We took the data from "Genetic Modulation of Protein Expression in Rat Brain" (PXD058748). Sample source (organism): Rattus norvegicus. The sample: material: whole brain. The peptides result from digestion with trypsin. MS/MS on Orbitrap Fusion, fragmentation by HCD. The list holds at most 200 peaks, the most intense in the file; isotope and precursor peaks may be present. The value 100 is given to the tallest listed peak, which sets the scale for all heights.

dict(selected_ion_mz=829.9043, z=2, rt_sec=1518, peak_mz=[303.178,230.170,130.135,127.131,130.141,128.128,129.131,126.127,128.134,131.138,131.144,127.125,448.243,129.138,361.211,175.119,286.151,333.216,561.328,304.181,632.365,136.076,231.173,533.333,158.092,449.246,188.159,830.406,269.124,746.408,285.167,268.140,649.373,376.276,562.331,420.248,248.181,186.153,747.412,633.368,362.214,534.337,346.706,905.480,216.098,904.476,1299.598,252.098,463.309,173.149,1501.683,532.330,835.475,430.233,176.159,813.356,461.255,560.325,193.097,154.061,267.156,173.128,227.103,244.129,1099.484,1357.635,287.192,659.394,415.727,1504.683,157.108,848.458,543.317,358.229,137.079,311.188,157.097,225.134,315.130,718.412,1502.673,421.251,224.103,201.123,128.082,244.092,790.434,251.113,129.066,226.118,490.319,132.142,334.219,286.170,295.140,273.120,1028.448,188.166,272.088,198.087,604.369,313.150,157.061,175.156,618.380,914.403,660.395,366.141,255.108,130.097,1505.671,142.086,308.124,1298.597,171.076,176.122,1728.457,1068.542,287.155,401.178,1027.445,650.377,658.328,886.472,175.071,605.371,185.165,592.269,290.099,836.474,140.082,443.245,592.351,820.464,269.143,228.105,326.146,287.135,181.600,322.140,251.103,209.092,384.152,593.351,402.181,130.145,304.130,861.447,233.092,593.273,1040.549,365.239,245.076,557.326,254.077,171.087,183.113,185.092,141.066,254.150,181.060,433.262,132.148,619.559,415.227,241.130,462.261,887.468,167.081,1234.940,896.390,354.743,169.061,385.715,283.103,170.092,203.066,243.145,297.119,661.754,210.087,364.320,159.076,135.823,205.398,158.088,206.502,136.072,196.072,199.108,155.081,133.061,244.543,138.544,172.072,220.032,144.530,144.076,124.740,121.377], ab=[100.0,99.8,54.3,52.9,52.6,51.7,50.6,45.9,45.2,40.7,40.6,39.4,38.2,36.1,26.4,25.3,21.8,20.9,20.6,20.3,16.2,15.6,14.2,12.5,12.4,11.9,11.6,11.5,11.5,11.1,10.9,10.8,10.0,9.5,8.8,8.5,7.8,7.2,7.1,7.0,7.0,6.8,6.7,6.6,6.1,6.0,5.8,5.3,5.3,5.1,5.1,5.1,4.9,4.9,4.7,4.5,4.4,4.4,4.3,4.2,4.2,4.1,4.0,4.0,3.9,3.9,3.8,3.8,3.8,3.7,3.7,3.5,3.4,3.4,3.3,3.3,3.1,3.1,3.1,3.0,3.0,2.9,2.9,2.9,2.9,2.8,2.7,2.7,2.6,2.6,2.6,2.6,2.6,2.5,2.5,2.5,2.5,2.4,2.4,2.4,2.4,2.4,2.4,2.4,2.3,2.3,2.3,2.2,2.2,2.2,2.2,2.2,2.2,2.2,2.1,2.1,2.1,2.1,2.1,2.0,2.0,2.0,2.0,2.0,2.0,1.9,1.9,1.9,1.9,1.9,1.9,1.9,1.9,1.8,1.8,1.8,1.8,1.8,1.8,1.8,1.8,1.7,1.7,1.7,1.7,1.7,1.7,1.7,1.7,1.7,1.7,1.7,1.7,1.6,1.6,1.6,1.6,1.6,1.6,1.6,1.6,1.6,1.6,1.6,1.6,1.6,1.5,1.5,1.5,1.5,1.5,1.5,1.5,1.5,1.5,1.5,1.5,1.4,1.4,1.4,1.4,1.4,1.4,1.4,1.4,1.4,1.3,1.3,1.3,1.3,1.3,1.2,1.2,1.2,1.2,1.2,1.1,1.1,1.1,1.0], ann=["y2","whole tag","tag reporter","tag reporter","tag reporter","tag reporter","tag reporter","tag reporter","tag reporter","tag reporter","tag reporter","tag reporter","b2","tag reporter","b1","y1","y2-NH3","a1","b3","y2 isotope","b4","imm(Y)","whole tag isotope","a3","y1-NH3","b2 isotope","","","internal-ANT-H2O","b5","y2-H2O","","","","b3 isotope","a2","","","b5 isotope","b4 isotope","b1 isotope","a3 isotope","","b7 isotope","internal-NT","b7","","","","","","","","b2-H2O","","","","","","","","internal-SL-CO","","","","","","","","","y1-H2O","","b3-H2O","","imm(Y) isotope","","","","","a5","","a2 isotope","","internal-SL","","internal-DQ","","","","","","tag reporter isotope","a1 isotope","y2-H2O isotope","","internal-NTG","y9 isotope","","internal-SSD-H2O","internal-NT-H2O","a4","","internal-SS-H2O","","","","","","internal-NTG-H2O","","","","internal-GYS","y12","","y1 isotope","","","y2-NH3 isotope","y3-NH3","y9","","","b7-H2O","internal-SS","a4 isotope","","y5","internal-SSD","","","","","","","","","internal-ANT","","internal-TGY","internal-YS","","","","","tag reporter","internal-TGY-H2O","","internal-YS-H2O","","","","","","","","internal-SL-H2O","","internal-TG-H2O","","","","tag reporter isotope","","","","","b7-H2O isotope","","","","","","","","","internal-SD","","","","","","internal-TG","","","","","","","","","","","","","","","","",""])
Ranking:
1) (+229.16)-MSLANTGYSSDQR [near certain]
Molecular formula: C65[13C]4H112N19[15N]O25S
Matched intensity: 77%
Bonds covered: 9 of 12
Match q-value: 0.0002
From protein: Ras-specific guanine nucleotide-releasing factor 1 (Rasgrf1, P28818)
Organism: Rattus norvegicus
Precursor neutral mass: 1657.794 Da
Residues the ladder does not order: T6-G7, S9-D11
Further peaks fit a co-eluting peptide: (+229.16)-GSSVVMYSNEK(+229.16), 2+, precursor 829.95. Ions: y1 376.28, b3 461.26, b4 560.33, b5 659.39, b6 790.43